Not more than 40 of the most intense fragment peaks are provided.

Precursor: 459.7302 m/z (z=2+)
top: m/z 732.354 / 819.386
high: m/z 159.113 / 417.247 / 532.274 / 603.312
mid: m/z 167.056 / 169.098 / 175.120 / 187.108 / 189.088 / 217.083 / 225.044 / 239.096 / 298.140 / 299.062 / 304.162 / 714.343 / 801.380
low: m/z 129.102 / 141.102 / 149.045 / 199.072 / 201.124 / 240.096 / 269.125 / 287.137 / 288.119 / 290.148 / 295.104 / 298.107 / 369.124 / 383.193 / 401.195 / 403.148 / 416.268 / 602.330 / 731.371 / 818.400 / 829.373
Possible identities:
- VSEADIQ(deam)R (near certain)
Mods: deamidation on Q7
Elemental formula: C37H63N11O16
Theoretical neutral mass: 917.4454 Da
Precursor error: +0.5 ppm
Intensity explained: 84%
Bond coverage: 7 of 7
Source protein: Neuroendocrine protein 7B2 (SCG5, P05408)
Observed mass: 917.446 Da
Fragment annotation: 819.386 = y7, 732.354 = y6, 603.312 = y5, 159.113 = a2, 417.247 = y3, 532.274 = y4, 187.108 = b2, 175.120 = y1, 217.083 = internal-SE, 801.380 = y7-H2O, 304.162 = y2, 189.088 = internal-SE-CO, 169.098 = b2-H2O, 298.140 = b3-H2O, 714.343 = y6-H2O, 288.119 = internal-SEA, 287.137 = y2-NH3, 199.072 = internal-SE-H2O, 401.195 = y7-H2O^2, 403.148 = internal-SEAD

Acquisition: The sample derives from Homo sapiens. enzyme=trypsin. Tandem mass spectra were obtained by HCD.